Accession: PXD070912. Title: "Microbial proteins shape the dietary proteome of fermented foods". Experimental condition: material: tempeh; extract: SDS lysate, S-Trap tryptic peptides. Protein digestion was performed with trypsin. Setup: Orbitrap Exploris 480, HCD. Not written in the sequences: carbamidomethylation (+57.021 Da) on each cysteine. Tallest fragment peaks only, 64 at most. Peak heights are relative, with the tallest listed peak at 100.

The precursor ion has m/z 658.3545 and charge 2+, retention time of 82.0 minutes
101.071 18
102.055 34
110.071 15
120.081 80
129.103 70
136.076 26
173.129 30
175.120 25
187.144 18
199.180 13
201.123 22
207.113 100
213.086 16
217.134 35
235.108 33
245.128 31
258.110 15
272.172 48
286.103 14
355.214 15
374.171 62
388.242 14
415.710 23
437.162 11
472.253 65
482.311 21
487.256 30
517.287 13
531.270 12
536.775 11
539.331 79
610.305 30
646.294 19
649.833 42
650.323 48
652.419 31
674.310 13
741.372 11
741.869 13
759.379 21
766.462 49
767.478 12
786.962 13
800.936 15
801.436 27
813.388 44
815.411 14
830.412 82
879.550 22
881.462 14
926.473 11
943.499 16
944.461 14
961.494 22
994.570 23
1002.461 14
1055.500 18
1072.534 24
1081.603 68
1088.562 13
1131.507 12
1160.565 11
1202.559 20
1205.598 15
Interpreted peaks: 175.120 is y1; 272.172 is y2; 482.311 is y4; 539.331 is y5; 652.419 is y6; 766.462 is y7; 879.550 is y8; 994.570 is y9; 1081.603 is y10; 235.108 is b2; 437.162 is b4; 646.294 is b6-H2O; 759.379 is b7-H2O; 207.113 is a2; 649.833 is precursor-NH3 2+; 120.081 is imm. F
Possible sequences:
1. SFSDLNLGPIPR, 99%
Molecular formula: C59H94N16O18
Monoisotopic mass: 1314.6932 Da
Error: +0.9 ppm
Explained intensity: 37%
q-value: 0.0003
Observed mass: 1314.694 Da
Residues whose order the peaks leave open: S1-F2, P9-I10